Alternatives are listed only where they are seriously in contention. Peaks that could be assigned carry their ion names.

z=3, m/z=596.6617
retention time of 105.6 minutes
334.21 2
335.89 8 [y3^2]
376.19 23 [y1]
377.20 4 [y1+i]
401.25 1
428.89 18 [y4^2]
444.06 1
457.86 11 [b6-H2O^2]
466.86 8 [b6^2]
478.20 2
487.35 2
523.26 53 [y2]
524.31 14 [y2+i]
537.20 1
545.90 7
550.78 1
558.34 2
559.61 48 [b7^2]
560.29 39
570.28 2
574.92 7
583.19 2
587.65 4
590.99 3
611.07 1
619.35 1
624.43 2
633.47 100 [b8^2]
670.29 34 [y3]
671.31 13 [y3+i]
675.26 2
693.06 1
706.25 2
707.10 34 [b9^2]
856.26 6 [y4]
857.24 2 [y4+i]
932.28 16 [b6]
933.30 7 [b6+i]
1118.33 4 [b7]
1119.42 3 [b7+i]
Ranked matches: {"[TMT6plex]-C[Carbamidomethyl]WVGSLWFFK[TMT6plex]": "99%"}
Mods: a TMT 6/10/11-plex tag on the N-terminus, carbamidomethylation on C1 and a TMT 6/10/11-plex tag on K10; Elemental formula: C83[13C]8H128N16[15N]2O17S; Theoretical neutral mass: 1786.9635 Da; Share of listed intensity explained: 82%; Bonds covered: 4 of 9; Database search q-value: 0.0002; Protein's organism: Mus musculus; Measured neutral mass: 1786.963 Da; Order not fixed by the main ion series: C1-L6

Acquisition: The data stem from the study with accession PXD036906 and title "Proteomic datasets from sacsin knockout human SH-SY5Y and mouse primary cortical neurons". Organism: Mus musculus. The digest was prepared with trypsin. Fragmented by CID. Expect fragment mass errors of up to 0.5 m/z.